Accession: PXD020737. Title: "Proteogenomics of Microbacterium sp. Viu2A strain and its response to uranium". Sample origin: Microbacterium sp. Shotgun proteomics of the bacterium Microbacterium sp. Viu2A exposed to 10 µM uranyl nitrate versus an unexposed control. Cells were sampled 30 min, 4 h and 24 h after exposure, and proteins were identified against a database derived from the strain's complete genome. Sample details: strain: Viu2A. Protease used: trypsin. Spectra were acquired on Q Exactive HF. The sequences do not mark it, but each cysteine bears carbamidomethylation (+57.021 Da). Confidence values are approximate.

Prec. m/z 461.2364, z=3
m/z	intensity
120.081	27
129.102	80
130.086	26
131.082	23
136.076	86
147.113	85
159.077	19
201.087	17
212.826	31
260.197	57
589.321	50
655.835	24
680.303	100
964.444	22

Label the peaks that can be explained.
129.102: y1-H2O, 130.086: y1-NH3, 131.082: a2, 136.076: imm. Y, 147.113: y1, 159.077: b2, 201.087: int(AE), 260.197: y2, 589.321: y5, 655.835: y11++, 680.303: b6

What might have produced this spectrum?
{"ASSRYDIAEELK": 0.99}

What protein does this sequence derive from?
Alanine dehydrogenase (ald, A0AAJ5V9D9, Microbacterium maritypicum), residues 219 to 230 (shared; other genes: 1).

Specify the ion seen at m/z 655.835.
Assignment for m/z 655.835: y11++, i.e. the last 11 residues (SSRYDIAEELK), charge 2+.

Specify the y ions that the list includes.
y1, y2, y5 and y11.

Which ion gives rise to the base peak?
The ion b6 gives the peak at m/z 680.303; it corresponds to the first 6 residues (ASSRYD), charge 1+.